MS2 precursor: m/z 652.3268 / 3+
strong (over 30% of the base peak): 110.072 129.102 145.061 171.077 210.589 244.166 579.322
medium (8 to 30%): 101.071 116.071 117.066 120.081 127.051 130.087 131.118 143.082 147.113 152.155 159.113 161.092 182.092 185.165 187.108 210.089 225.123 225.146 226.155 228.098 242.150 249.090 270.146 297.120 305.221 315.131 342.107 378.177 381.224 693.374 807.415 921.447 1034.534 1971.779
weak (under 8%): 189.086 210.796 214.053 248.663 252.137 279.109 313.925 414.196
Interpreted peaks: y1+ +K at 147.113, y2+ +P at 244.166, y3+ +H at 381.224, y5+ +PT at 579.322, y6+ +N at 693.374, y7+ +N at 807.415, b2+ +GS at 145.061, b9+ at 921.447, b10+ +I at 1034.534, y1-H2O+ at 129.102, y1-NH3+ at 130.087, y2-H2O+ at 226.155, b2-H2O+ at 127.051, b3-H2O+ at 228.098, b4-H2O+ at 315.131, b5-H2O+ at 414.196, a2+ at 117.066, internal-SV-CO at 159.113, internal-ST-CO at 161.092, internal-ST-H2O at 171.077, internal-SV at 187.108, internal-ST at 189.086, internal-LQ at 242.150, internal-TM[+15.9949] at 249.090, imm. Q at 101.071, imm. H at 110.072
Putative peptide: GSTSVLQTM[+15.9949]INNNPTHPK
Certainty: near certain
Also possible: none
Mods: oxidation on M9
Monoisotopic mass: 1953.9578 Da
Precursor error: +0.4 ppm
Residues the ladder does not order: G1-S2, T3-M9, P14-T15

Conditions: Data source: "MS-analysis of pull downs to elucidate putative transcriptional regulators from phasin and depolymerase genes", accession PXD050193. Taxonomy: Cupriavidus necator H16. Sample details: strain: Re2058/pCB113 (derived from H16); material: promoter pull-down eluate from crude protein extract; medium: mineral salts medium with canola oil and urea; treatment: promoter DNA pull-down. Protease used: trypsin. For these measurements the instrument was Q Exactive HF. Fragment m/z values are singly charged equivalents where a charge could be assigned, and as recorded otherwise.